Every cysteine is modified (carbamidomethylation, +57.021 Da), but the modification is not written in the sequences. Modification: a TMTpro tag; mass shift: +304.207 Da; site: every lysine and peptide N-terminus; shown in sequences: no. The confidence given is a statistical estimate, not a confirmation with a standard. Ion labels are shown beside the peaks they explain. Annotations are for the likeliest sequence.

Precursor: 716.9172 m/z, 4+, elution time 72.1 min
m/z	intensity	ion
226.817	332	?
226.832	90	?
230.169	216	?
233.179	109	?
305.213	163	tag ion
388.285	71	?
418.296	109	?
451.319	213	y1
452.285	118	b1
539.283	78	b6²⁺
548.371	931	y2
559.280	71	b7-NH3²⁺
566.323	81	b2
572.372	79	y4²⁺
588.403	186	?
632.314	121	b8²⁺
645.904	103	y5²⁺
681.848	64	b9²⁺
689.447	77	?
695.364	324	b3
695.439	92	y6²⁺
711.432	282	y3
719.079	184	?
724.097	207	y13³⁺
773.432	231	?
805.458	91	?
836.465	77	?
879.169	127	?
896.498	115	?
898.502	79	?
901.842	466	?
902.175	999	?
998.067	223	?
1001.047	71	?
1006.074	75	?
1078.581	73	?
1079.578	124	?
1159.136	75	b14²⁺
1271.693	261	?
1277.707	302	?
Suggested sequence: FNEPERGEVIVFKYPK
Certainty: 99%
Matched intensity: 39%; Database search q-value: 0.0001; Protein: Signal peptidase I (lepB, Q6MPK1); Location: 80-95; Organism: Bdellovibrio bacteriovorus; Precursor neutral mass: 2863.640 Da; Residues whose order the peaks leave open: P4-R6, G7-E8

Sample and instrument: Sampled organism(s): Bdellovibrio bacteriovorus HD100. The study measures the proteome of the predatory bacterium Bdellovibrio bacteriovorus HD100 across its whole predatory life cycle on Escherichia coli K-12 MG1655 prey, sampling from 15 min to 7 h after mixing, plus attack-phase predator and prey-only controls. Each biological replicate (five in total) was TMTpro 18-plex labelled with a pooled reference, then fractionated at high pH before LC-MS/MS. Sample conditions: strain: HD100 and K-12 MG1655; material: cell pellet; genotype: wild type; medium: Ca/HEPES buffer. Enzymatic digestion was performed using trypsin. Instrument | Orbitrap Fusion Lumos.